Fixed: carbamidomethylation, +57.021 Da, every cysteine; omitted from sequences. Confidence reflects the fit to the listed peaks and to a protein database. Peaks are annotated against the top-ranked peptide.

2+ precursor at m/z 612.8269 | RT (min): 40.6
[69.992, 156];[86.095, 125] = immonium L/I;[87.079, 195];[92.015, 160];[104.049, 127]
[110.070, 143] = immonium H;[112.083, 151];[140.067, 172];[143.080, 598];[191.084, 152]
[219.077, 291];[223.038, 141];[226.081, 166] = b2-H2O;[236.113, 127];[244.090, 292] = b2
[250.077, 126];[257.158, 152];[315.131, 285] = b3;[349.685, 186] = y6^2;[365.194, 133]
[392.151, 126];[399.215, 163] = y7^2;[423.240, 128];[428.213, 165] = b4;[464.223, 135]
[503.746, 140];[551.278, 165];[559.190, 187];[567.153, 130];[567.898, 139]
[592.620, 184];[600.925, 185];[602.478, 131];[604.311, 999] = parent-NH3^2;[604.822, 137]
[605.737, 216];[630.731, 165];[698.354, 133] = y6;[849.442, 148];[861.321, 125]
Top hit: QDALVHLASDR
Estimated probability: 90%
Not ruled out: none found
Calculated mass: 1223.6258 Da; Mass error: +10.9 ppm; Explained intensity: 34%; Bonds covered: 4 of 10; From protein: Tat pathway signal protein (HFX_1249, I3R402); Residues: 151-161; Observed mass: 1223.639 Da; Order not shown by the fragments: Q1-D2, H6-R11

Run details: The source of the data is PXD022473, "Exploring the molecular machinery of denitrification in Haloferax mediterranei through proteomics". Species sampled: Haloferax mediterranei ATCC 33500. Experimental condition: strain: R-4 (ATCC 33500); material: membrane fraction (detergent micelles); genotype: wild type; treatment: anaerobic with 50 mM nitrate (denitrifying); time: 6 days anaerobic incubation; medium: 20% salt water with 0.5% yeast extract; extract: Triton X-100 solubilised membrane proteins; method: reversed-phase peptide LC, positive ESI QTOF, Auto MS/MS. The digestion used trypsin. Method used for fragmentation: CID.